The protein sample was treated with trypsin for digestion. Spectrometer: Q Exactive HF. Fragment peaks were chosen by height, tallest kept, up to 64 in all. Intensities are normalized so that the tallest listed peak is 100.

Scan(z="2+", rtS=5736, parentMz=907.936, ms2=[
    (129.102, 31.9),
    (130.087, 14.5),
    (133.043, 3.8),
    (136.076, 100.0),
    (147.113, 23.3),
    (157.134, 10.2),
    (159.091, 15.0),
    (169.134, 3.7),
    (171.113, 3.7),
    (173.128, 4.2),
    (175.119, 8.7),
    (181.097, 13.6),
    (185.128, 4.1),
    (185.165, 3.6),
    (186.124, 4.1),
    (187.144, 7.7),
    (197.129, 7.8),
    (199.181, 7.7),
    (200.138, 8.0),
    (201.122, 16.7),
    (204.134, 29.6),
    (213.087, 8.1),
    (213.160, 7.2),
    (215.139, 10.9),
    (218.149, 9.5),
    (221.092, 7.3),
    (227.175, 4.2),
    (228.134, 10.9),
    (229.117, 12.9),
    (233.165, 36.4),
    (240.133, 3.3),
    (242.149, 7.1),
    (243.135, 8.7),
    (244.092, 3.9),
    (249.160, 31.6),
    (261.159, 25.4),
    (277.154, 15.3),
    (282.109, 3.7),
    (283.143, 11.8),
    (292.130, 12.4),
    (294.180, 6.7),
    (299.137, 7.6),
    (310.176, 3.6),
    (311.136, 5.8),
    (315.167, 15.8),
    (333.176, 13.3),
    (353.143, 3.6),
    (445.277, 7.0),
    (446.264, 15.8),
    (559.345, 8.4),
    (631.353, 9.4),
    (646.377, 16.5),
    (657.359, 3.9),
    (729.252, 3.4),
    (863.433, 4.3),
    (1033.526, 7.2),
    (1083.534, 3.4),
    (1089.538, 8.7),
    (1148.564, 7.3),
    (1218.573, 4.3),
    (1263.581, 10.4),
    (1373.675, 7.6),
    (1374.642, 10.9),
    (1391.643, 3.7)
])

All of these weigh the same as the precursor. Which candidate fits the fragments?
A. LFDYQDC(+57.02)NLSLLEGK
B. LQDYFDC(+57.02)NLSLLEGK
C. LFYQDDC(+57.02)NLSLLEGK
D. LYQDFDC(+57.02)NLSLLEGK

It is C, LFYQDDC(+57.02)NLSLLEGK.

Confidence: 0.99
Assignments: 129.102: y1-H2O | 130.087: y1-NH3 | 133.043: C(cam) immonium | 136.076: Y immonium | 147.113: y1 | 173.128: internal LS-CO | 186.124: y2-H2O | 199.181: internal LL-CO | 200.138: internal NL-CO | 201.122: internal LS | 204.134: y2 | 215.139: internal LE-CO | 227.175: internal LL | 228.134: internal NL | 233.165: a2 | 243.135: internal LE | 244.092: internal QD | 261.159: b2 | 283.143: internal FY-CO | 292.130: internal YQ | 311.136: internal FY | 315.167: y3-H2O | 333.176: y3 | 446.264: y4 | 559.345: y5 | 646.377: y6 | 1033.526: y9 | 1148.564: y10 | 1263.581: y11 | 1391.643: y12